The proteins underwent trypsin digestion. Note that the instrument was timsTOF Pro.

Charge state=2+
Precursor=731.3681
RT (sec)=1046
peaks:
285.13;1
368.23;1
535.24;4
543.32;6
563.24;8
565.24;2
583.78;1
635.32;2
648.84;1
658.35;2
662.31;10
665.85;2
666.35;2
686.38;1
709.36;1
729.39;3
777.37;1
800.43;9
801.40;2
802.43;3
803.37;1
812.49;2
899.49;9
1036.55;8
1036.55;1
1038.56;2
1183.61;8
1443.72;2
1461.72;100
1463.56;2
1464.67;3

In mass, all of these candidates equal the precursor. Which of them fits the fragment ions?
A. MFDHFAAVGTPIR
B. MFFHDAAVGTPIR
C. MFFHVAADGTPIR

Chosen: C (MFFHVAADGTPIR).

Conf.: very strong
Identified fragments: 368.23 (y3-17) | 535.24 (a4) | 543.32 (y5) | 563.24 (b4) | 658.35 (y6) | 662.31 (b5) | 665.85 (y12^2) | 666.35 (y12^2 13C) | 729.39 (y7) | 800.43 (y8) | 899.49 (y9) | 1036.55 (y10) | 1183.61 (y11) | 1461.72 (precursor)